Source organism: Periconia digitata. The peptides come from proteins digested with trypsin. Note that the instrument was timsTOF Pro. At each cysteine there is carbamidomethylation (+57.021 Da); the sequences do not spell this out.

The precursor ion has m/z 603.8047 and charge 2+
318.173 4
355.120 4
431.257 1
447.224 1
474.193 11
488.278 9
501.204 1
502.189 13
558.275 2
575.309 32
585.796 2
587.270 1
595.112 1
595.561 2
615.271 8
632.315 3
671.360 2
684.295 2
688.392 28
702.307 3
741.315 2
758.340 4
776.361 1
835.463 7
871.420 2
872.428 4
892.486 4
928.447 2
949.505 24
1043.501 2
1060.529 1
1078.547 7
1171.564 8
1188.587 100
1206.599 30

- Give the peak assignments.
  * 318.173 = y3
* 431.257 = y4
* 488.278 = y5
* 575.309 = y6
* 688.392 = y7
* 835.463 = y8
* 892.486 = y9
* 949.505 = y10
* 1078.547 = y11
* 632.315 = b6
* 776.361 = b8
* 558.275 = y6-NH3
* 671.360 = y7-NH3
* 1060.529 = y11-H2O
* 355.120 = b4-NH3
* 501.204 = b5-H2O
* 502.189 = b5-NH3
* 615.271 = b6-NH3
* 702.307 = b7-NH3
* 758.340 = b8-H2O
* 871.420 = b9-H2O
* 872.428 = b9-NH3
* 928.447 = b10-H2O
* 1206.599 = parent

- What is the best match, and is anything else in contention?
  QEGGFLSGIGNK (secure)

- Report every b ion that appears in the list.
  b6 and b8.

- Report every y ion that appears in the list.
  y3, y4, y5, y6, y7, y8, y9, y10 and y11.

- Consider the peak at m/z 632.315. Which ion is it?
  The signal at m/z 632.315 is annotated b6: the first 6 residues (QEGGFL), charge 1+.

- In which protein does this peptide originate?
  DNA damage-responsive protein 48 (PDIGIT_LOCUS15059, A0A9W4UU29), residues 27 to 38.